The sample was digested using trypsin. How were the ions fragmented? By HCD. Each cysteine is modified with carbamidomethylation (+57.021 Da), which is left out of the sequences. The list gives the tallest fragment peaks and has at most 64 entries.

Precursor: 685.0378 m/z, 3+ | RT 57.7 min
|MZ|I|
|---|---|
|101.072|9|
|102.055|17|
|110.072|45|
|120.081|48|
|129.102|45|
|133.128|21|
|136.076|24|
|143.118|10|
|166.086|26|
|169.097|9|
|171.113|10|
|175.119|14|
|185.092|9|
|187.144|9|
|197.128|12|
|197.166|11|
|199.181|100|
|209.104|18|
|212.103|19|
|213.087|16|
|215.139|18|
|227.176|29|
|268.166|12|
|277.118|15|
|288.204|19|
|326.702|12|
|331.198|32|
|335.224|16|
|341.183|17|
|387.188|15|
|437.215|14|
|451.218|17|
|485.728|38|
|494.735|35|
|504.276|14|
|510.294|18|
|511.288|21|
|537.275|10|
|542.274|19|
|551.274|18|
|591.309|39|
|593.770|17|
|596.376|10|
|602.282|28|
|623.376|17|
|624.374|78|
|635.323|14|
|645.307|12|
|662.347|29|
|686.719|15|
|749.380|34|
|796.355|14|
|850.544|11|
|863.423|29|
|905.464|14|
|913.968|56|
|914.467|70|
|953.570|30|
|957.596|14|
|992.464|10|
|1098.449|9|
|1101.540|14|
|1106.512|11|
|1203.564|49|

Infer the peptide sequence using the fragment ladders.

The neutral mass is 2052.092 Da for the 3+ precursor at m/z 685.0378.

Take water plus a proton (19.018) as the start and read the y series from the C-terminus:
y1 175.119: +156.101 = R
y2 288.204: +113.085 = L/I
y4 504.276: +216.072 = a gap (could be D + T, or E + S, in either order)
y5 591.309: +87.033 = S
y6 662.347: +71.038 = A
y7 749.380: +87.033 = S
y8 863.423: +114.043 = N
y9 992.464: +129.041 = E
y10 1106.512: +114.048 = N
y11 1203.564: +97.052 = P
What remains between the final y ion and the whole peptide (MH+)? 849.53 = a gap of unknown composition

The b ladder begins at 1.007 (a proton) and is read from the N-terminus:
b2 227.176: +226.169 = a gap consistent with L/I + L/I
b 624.374: +397.198 = a gap of unknown composition
b 850.544: +226.170 = a gap consistent with L/I + L/I

What the steps support is [226.169 Da][397.198 Da][226.170 Da]PNENSAS[216.072 Da]LR; they leave the rest open. Leu and Ile weigh the same, so both are written L.

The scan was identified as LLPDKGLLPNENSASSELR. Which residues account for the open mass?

226.169 = LL (calculated 226.168)
397.198 = PDKG (calculated 397.196)
226.170 = LL (calculated 226.168)
216.072 = SE (calculated 216.075)
Peptide mass: 2052.085 Da (calculated).

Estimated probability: 0.99
Assignments:
102.055	Imm-E
175.119	y(1)
199.181	a(2)
227.176	b(2)
288.204	y(2)
341.183	internal-PDK
504.276	y(4)
511.288	internal-PDKGL
591.309	y(5)
593.770	y(11)-NH3²⁺
596.376	a(6)
602.282	y(11)²⁺
624.374	b(6)
662.347	y(6)
749.380	y(7)
850.544	b(8)
863.423	y(8)
905.464	y(17)-NH3²⁺
913.968	y(17)²⁺
914.467	y(17)²⁺ 13C
992.464	y(9)
1106.512	y(10)
1203.564	y(11)